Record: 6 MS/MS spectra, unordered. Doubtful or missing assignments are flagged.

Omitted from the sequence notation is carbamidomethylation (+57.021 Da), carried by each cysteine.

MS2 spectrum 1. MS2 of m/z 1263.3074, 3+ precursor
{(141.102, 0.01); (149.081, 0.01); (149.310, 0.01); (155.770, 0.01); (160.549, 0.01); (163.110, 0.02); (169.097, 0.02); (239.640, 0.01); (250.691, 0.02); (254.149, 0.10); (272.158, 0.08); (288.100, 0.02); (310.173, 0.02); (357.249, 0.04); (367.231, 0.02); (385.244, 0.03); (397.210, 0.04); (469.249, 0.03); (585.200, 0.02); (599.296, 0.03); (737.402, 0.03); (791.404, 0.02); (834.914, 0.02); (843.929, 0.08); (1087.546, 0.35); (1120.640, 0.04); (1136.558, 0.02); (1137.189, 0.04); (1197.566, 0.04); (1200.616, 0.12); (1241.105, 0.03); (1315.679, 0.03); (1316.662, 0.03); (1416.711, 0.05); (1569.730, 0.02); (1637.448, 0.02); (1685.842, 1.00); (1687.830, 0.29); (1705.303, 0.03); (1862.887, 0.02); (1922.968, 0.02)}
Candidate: LGTLPPSPMLLSMNEM(+15.99)TASLPATTDLPEFFVASYK at M+2
Estimated confidence: favoured
Lower-ranked matches: LGTLPPSPMLLSM(+15.99)NEMTASLPATTDLPEFFVASYK at M+2 [outside chance]
Annotated peaks (best match): 310.173 -> y_2 | 397.210 -> y_3 | 1087.546 -> y_9 | 1200.616 -> y_10 | 1315.679 -> y_11 | 1416.711 -> y_12 | 1685.842 -> y_15 | 272.158 -> b_3 | 385.244 -> b_4 | 1120.640 -> b_11 | 834.914 -> y_15-NH3++ | 254.149 -> b_3-H2O | 367.231 -> b_4-H2O | 357.249 -> a_4 | 141.102 -> internal PA-CO | 169.097 -> internal PA

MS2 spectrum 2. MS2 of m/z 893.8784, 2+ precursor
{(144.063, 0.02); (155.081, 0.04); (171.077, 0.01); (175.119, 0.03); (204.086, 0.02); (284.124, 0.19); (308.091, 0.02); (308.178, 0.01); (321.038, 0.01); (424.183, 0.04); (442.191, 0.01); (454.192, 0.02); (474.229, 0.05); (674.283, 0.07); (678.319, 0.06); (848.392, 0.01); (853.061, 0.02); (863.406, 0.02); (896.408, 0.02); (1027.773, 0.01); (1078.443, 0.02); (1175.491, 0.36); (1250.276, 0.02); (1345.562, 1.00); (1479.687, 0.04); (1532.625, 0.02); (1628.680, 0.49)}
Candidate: GTPGEP(+15.99)GPP(+15.99)GDDGFP(+15.99)GER
Estimated confidence: uncertain
Annotated peaks: 175.119 -> y_1 | 474.229 -> y_4 | 678.319 -> y_6 | 1078.443 -> y_10 | 1175.491 -> y_11 | 1345.562 -> y_13 | 1628.680 -> y_16 | 442.191 -> b_5 | 424.183 -> b_5-H2O | 155.081 -> internal PG | 171.077 -> internal P(+15.99)G | 284.124 -> internal PGE | 454.192 -> internal PGEP(+15.99)G

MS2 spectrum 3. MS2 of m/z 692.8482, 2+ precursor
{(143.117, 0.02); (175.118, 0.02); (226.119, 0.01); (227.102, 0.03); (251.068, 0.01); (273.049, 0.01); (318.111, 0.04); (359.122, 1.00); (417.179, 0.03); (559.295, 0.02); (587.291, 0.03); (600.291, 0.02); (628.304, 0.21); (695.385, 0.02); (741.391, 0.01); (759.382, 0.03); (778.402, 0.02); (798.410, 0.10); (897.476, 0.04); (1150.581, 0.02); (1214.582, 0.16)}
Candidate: GIP(+15.99)GM(+15.99)VGLP(+15.99)GP(+15.99)P(+15.99)GR
Estimated confidence: uncertain
Annotated peaks: 175.118 -> y_1 | 628.304 -> y_6 | 741.391 -> y_7 | 798.410 -> y_8 | 897.476 -> y_9 | 1214.582 -> y_12 | 587.291 -> b_6 | 1150.581 -> y_12-CH4SO | 143.117 -> a_2 | 318.111 -> internal P(+15.99)GM(+15.99) | 417.179 -> internal P(+15.99)GM(+15.99)V

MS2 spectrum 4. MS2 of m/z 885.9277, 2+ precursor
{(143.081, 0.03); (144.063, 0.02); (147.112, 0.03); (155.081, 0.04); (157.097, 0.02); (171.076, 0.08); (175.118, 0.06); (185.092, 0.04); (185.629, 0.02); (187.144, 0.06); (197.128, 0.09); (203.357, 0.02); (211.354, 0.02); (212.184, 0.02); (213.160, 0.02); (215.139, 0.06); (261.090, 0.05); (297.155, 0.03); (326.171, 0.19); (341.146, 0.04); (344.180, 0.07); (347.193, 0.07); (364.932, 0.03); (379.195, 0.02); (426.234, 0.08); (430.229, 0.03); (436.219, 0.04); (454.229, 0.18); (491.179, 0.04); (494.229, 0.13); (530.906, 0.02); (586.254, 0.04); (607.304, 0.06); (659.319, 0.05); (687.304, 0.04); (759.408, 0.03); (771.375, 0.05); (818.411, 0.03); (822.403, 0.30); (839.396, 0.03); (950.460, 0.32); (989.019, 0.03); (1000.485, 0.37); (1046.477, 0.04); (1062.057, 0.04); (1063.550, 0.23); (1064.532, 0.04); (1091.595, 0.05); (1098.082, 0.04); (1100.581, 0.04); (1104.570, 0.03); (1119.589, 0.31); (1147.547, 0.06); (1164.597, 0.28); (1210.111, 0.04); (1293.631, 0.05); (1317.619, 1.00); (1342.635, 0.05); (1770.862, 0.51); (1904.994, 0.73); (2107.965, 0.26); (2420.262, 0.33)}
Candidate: GP(+15.99)P(+15.99)GLP(+15.99)GFP(+15.99)GSP(+15.99)GPMGIR
Estimated confidence: outside chance
Annotated peaks: 175.118 -> y_1 | 1000.485 -> y_10 | 1147.547 -> y_11 | 1317.619 -> y_13 | 659.319 -> y_13++ | 171.076 -> b_2 | 341.146 -> b_4 | 454.229 -> b_5 | 771.375 -> b_8 | 436.219 -> b_5-H2O | 143.081 -> a_2 | 426.234 -> a_5

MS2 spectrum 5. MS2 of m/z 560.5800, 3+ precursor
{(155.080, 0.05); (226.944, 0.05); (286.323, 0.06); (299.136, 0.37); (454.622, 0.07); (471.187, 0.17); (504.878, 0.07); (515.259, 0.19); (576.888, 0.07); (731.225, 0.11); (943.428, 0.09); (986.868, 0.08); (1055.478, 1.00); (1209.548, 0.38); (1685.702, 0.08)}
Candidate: GDP(+15.99)GQP(+15.99)GPP(+15.99)GEQGP(+15.99)P(+15.99)GR
Estimated confidence: outside chance
Lower-ranked matches: GDP(+15.99)GQPGP(+15.99)P(+15.99)GEQGP(+15.99)P(+15.99)GR [outside chance]
Annotated peaks (best match): 515.259 -> y_5 | 1209.548 -> y_12 | 471.187 -> b_5 | 299.136 -> internal P(+15.99)GQ

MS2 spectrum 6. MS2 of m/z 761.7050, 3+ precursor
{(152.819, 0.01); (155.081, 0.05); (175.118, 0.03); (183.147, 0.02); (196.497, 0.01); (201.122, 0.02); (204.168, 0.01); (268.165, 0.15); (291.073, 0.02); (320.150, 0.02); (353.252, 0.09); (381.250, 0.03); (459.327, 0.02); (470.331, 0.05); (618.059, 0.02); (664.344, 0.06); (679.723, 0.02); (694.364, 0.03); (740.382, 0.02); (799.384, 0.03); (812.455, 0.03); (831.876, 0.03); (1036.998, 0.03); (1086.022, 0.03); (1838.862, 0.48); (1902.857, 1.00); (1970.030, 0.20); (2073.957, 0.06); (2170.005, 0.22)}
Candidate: unassigned

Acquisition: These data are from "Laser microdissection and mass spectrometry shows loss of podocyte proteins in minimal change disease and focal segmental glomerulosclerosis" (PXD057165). This sample is of Homo sapiens origin. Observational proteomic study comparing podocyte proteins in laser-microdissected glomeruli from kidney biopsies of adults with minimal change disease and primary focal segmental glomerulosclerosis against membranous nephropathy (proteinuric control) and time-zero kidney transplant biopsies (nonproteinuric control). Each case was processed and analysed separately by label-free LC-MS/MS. Proteolysis: trypsin. Data acquired on Q Exactive.